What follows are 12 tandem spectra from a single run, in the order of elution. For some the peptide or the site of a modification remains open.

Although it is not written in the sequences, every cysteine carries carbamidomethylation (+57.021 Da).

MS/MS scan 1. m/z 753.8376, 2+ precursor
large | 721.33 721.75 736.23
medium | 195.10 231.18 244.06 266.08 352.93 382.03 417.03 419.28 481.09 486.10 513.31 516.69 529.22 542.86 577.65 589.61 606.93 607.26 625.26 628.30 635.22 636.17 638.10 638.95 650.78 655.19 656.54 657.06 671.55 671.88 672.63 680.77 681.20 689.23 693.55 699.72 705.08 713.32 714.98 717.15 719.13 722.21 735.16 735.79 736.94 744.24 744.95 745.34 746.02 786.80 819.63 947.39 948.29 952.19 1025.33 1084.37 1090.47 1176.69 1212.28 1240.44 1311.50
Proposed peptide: GHASGAHSNQHQM[Oxidation]K at M+1
Assignment confidence: 99%
Next best: none found
Molecular formula: C59H92N24O21S | Backbone bonds with an ion: 8 of 13 | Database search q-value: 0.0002
Fragment annotation:
1025.33 y8
513.31 y8 2+
1240.44 y11
1311.50 y12
656.54 y12 2+
195.10 b2
266.08 b3
352.93 b4
481.09 b6
705.08 b8
947.39 b10
1084.37 b11
1212.28 b12
382.03 a5
744.24 parent-H2O 2+

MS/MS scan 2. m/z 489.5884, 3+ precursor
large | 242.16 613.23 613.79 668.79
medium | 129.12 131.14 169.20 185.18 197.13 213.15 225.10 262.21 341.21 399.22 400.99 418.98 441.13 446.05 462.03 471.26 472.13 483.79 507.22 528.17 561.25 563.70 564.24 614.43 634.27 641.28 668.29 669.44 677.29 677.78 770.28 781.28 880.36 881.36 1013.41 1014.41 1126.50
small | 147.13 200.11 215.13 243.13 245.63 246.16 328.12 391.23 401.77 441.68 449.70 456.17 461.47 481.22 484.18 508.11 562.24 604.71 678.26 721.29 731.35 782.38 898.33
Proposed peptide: LQVLDQELEHKD
Assignment confidence: 99%
Next best: none found
Molecular formula: C63H103N17O23 | Backbone bonds with an ion: 10 of 11 | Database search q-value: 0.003 | Termini: one end was not made by the enzyme
Fragment annotation:
262.21 y2
399.22 y3
200.11 y3 2+
528.17 y4
641.28 y5
770.28 y6
898.33 y7
449.70 y7 2+
1013.41 y8
507.22 y8 2+
1126.50 y9
563.70 y9 2+
613.23 y10 2+
677.29 y11 2+
242.16 b2
341.21 b3
225.10 b2-NH3
461.47 b8-H2O 2+
483.79 parent-H2O 3+
1014.41 y8 13C

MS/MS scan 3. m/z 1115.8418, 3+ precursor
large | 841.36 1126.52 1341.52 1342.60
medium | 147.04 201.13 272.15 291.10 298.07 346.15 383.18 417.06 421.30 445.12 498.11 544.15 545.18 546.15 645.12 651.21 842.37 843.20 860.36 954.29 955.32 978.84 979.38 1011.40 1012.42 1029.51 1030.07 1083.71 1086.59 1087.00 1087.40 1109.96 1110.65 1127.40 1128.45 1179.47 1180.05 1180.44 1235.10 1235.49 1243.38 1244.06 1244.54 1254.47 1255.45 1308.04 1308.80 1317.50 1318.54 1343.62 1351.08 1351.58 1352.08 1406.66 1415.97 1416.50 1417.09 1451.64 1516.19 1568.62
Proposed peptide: VSEEAESQQWDTSKGDQVSQN[Deamidated]GLPAEQGSPR
Assignment confidence: 85%
Next best: none found
Molecular formula: C137H213N41O57 | Backbone bonds with an ion: 18 of 30
Fragment annotation:
272.15 y2
544.15 y5
841.36 y8
421.30 y8 2+
954.29 y9
1011.40 y10
1126.52 y11
1254.47 y12
1341.52 y13
1568.62 y15
978.84 y19 2+
1086.59 y21 2+
1180.05 y22 2+
1243.38 y23 2+
1308.04 y24 2+
1351.58 y25 2+
1415.97 y26 2+
1451.64 y27 2+
1516.19 y28 2+
445.12 b4
645.12 b6
860.36 b8
1110.65 b20 2+
1406.66 y26-H2O 2+
298.07 b3-H2O
498.11 b5-H2O
417.06 a4
1109.96 parent-H2O 3+
1012.42 y10 13C
1127.40 y11 13C
1255.45 y12 13C

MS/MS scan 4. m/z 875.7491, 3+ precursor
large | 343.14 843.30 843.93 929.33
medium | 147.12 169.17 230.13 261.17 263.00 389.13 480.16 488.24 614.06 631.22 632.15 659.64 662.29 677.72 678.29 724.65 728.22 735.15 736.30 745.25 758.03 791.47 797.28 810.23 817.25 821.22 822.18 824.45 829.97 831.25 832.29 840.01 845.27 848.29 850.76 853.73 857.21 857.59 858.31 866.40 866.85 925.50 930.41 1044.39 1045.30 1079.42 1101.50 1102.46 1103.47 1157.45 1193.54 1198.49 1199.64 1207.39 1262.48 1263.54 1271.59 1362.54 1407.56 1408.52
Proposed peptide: TPYTPNNQYQM[Oxidation]LLDPSNPSAGTAK at M+1
Assignment confidence: 90%
Next best: none found
Molecular formula: C113H174N30O40S | Backbone bonds with an ion: 11 of 23 | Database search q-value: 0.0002
Fragment annotation:
147.12 y1
631.22 y7
745.25 y8
832.29 y9
929.33 y10
1044.39 y11
1157.45 y12
1262.48 y23 2+
1079.42 b9
1207.39 b10
677.72 b11 2+
848.29 b14 2+
728.22 y8-NH3
930.41 y10 13C
1045.30 y11 13C

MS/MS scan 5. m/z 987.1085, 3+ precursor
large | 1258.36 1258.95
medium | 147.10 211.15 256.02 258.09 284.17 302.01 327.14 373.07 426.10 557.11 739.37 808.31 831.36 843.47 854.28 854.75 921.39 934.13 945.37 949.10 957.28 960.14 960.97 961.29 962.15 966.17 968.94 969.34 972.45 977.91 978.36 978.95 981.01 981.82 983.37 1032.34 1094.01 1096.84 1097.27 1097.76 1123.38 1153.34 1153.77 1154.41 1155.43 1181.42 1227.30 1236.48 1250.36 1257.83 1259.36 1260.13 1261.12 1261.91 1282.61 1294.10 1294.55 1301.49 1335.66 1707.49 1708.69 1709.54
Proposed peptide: DSVAAPLLSAYYPDCVGM[Oxidation]SPSCTSTHR at M+1
Assignment confidence: 90%
Next best: none found
Molecular formula: C124H192N34O44S3 | Backbone bonds with an ion: 10 of 26 | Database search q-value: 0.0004
Fragment annotation:
945.37 y8
1032.34 y9
1236.48 y11
1335.66 y12
1707.49 y15
854.75 y15 2+
1096.84 y19 2+
1153.34 y20 2+
1258.36 y22 2+
302.01 b3
373.07 b4
284.17 b3-H2O
426.10 b5-H2O
739.37 a8 or y13-H2O 2+
981.01 parent-H2O 3+

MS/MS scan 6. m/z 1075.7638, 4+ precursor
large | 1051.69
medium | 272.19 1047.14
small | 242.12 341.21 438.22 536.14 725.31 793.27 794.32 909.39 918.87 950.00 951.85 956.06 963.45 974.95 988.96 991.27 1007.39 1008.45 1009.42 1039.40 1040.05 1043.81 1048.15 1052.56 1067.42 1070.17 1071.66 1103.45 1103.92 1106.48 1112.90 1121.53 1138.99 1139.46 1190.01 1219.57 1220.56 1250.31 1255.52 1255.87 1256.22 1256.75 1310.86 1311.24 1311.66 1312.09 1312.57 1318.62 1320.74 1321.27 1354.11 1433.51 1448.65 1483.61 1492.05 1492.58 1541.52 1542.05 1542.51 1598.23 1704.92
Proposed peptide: LQVLDQELEHKDPDTWEEATSEDSSVVIVDVKEPS[Phospho]PR
Assignment confidence: 98%
Next best: none found
Molecular formula: C182H288N47O71P | Backbone bonds with an ion: 11 of 36 | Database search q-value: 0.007
Fragment annotation:
272.19 y2
536.14 y4
793.27 y6
1007.39 y8
1106.48 y9
1219.57 y10
1318.62 y11
242.12 b2
1448.65 b12
1138.99 b19 2+
1704.92 b30 2+
438.22 y4-H3PO4
909.39 y8-H3PO4
1121.53 y10-H3PO4
963.45 y18-H3PO4 2+
1051.69 parent-H3PO4 4+
1071.66 parent-H2O 4+
1220.56 y10 13C

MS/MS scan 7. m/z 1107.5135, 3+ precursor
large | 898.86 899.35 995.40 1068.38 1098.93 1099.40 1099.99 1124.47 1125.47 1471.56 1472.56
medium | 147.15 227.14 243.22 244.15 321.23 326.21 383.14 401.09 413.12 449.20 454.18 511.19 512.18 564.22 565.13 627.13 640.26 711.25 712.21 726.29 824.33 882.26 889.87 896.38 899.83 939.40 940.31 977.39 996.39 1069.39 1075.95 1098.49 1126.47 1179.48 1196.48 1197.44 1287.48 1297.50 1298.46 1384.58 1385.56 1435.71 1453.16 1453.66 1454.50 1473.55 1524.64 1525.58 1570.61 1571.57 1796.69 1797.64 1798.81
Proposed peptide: ELLEEGPQVQ[Deamidated]PSSEPEVSSTQEDLFDQSSK
Assignment confidence: 55%
Next best: ELLEEGPQVQPSSEPEVSSTQEDLFDQSSK at M+1 (confidence 40%)
Fragment annotation, assuming the first:
147.15 y1
321.23 y3
449.20 y4
564.22 y5
711.25 y6
824.33 y7
413.12 y7 2+
939.40 y8
1068.38 y9
1196.48 y10
1297.50 y11
1384.58 y12
1471.56 y13
1570.61 y14
1796.69 y16
899.35 y16 2+
1099.40 y20 2+
896.38 b8
995.40 b9
1124.47 b10
1524.64 b14
1179.48 y10-NH3
1453.66 y13-H2O
1454.50 y13-NH3
889.87 y16-H2O 2+
977.39 b9-H2O
243.22 b4 2+ or b2
565.13 y5 13C
712.21 y6 13C
940.31 y8 13C
996.39 b9 13C
1069.39 y9 13C
1125.47 b10 13C
1197.44 y10 13C
1298.46 y11 13C
1385.56 y12 13C
1472.56 y13 13C
1525.58 b14 13C
1571.57 y14 13C
1797.64 y16 13C

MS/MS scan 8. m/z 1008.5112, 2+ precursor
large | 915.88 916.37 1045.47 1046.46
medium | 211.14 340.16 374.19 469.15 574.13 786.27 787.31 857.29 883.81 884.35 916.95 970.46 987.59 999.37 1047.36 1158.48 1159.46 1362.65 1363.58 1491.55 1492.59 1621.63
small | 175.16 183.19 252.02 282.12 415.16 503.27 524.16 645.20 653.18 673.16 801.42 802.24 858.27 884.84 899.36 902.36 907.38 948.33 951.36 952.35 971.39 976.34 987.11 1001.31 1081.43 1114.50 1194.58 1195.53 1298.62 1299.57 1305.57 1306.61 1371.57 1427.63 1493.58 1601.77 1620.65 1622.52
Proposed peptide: IAPLEEGM[Oxidation]LPFNLAEAQR at M+1
Assignment confidence: 40%
Next best: IAPLEEGM[Oxidation]LPFN[Deamidated]LAEAQR (confidence 25%)
Fragment annotation, assuming the first:
175.16 y1
374.19 y3
503.27 y4
574.13 y5
801.42 y7
948.33 y8
1045.47 y9
1158.48 y10
1305.57 y11
1362.65 y12
1491.55 y13
1620.65 y14
916.37 y16 2+
951.36 y17 2+
282.12 b3
524.16 b5
653.18 b6
857.29 b8
970.46 b9
858.27 b8 13C
971.39 b9 13C
1046.46 y9 13C
1159.46 y10 13C
1306.61 y11 13C
1363.58 y12 13C
1492.59 y13 13C

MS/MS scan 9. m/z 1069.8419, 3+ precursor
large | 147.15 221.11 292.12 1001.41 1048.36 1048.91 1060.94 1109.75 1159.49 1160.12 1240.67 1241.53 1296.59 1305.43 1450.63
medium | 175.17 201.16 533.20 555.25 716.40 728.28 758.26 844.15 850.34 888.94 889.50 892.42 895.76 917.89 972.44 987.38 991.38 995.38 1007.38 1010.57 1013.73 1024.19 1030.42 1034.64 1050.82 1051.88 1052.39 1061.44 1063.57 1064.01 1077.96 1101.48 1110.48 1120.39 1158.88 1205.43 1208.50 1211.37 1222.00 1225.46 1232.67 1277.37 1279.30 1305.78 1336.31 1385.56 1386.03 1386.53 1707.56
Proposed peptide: GYAFCEYVDINVTDQAIAGLN[Deamidated]GM[Oxidation]QLGDKK
Assignment confidence: 95%
Next best: none found
Molecular formula: C139H215N35O48S2 | Backbone bonds with an ion: 13 of 28 | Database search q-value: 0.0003
Fragment annotation:
147.15 y1
892.42 y8
1007.38 y9
1120.39 y10
995.38 y19 2+
1051.88 y20 2+
1109.75 y21 2+
1159.49 y22 2+
1240.67 y23 2+
1305.43 y24 2+
1385.56 y25 2+
221.11 b2
292.12 b3
728.28 b6
1101.48 b20 2+
917.89 y25-H2O 3+
1064.01 parent-H2O 3+

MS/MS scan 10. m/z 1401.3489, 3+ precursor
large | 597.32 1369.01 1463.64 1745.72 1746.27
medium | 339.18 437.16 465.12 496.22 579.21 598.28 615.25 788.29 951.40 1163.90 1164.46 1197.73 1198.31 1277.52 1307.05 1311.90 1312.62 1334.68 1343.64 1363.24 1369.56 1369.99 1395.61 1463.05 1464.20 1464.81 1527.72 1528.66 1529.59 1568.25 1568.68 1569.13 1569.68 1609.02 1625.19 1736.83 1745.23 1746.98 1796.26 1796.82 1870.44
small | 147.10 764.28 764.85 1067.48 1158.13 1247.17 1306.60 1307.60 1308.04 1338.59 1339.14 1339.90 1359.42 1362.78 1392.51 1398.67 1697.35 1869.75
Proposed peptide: S[Phospho]TPVFTPGSLPIPSQPEFSHDIFIPSPSLEEPSDDVKK
Assignment confidence: 75%
Next best: ST[Phospho]PVFTPGSLPIPSQPEFSHDIFIPSPSLEEPSDDVKK (confidence 10%)
Fragment annotation, assuming the first:
147.10 y1
788.29 y7
1343.64 y12
1527.72 y14
764.28 y14 2+
1307.05 y23 2+
1463.64 y26 2+
1568.25 y28 2+
1625.19 y29 2+
1745.72 y32 2+
1796.26 y33 2+
1197.73 y33 3+
1869.75 y34 2+
465.12 b4
1067.48 b10
1164.46 b11
1277.52 b12
1338.59 b24 2+
615.25 b6-H3PO4
437.16 a4
1369.01 parent-H3PO4 3+
1395.61 parent-H2O 3+
1528.66 y14 13C

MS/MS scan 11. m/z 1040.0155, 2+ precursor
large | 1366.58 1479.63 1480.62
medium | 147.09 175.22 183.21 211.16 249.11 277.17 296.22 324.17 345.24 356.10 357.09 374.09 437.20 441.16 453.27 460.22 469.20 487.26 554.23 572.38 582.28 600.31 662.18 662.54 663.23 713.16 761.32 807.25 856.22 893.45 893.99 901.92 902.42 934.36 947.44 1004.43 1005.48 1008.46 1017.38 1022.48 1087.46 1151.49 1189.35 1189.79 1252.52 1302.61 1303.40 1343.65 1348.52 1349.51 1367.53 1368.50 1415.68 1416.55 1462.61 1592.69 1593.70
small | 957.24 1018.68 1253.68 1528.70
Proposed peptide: EFPLIINTM[Oxidation]GWVSDN[Deamidated]GLR
Assignment confidence: 99%
Next best: none found
Molecular formula: C93H143N23O29S | Backbone bonds with an ion: 14 of 17 | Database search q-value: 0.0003
Fragment annotation:
175.22 y1
345.24 y3
460.22 y4
662.18 y6
761.32 y7
947.44 y8
1004.43 y9
1151.49 y10
1252.52 y11
1366.58 y12
1479.63 y13
1592.69 y14
901.92 y16 2+
277.17 b2
374.09 b3
487.26 b4
600.31 b5
1348.52 y12-H2O
1462.61 y13-NH3
356.10 b3-H2O
469.20 b4-H2O
582.28 b5-H2O
249.11 a2
572.38 a5
1005.48 y9 13C
1253.68 y11 13C
1367.53 y12 13C
1480.62 y13 13C
1593.70 y14 13C

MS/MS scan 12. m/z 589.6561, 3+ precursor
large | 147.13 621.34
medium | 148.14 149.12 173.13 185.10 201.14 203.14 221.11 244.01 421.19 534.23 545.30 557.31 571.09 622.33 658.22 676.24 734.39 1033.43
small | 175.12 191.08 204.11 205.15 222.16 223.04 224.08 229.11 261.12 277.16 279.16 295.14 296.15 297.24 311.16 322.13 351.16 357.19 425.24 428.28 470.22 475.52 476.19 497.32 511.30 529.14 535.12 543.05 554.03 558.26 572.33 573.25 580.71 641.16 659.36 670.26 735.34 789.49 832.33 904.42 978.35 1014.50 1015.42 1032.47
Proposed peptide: ISINTFLDQLSLVM[Oxidation]R at M+1
Assignment confidence: 99%
Next best: none found
Molecular formula: C78H132N20O24S | Backbone bonds with an ion: 11 of 14 | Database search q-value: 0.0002
Fragment annotation:
175.12 y1
322.13 y2
421.19 y3
534.23 y4
621.34 y5
311.16 y5 2+
734.39 y6
201.14 b2
428.28 b4
676.24 b6
789.49 b7
904.42 b8
1032.47 b9
573.25 b10 2+
511.30 b5-H2O
1014.50 b9-H2O
173.13 a2
535.12 y4 13C
622.33 y5 13C
735.34 y6 13C

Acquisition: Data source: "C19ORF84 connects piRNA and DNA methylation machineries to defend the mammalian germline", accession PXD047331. Species: Mus musculus. Digest: trypsin. Fragmentation was carried out by HCD, with Orbitrap Fusion Lumos as the instrument. MS2 resolution: low (0.5 m/z tolerance).